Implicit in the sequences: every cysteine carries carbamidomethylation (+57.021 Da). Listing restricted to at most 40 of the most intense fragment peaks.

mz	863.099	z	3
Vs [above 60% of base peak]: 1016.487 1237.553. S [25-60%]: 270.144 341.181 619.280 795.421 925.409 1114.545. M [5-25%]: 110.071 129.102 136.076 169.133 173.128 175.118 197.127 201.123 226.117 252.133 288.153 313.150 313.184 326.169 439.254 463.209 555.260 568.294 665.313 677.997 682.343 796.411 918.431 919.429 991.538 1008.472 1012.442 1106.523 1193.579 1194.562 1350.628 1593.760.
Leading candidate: ISSAPVPVEIENLPQSPGTDQHDR with an M+1 precursor, strong
PTMs: none; Protein: Band 4.1-like protein 5 (EPB41L5, Q9HCM4)
Interpreted peaks: 110.071 is imm. H, 169.133 is internal PV-CO, 173.128 is a2, 175.118 is y1, 197.127 is internal PV, 201.123 is b2, 226.117 is internal PQ, 270.144 is b3-H2O, 288.153 is b3, 313.150 is internal PQS, 326.169 is internal PVE, 341.181 is b4-H2O, 439.254 is internal PVEI, 463.209 is y8++, 555.260 is y4, 568.294 is internal PVEIE, 619.280 is y11++, 682.343 is internal PVEIEN, 918.431 is y16++, 925.409 is y8, 1012.442 is y9, 1016.487 is y18++, 1114.545 is y20++, 1193.579 is y22++, 1237.553 is y11, 1350.628 is y12

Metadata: This one is from Homo sapiens. MS2 fragmentation method: HCD.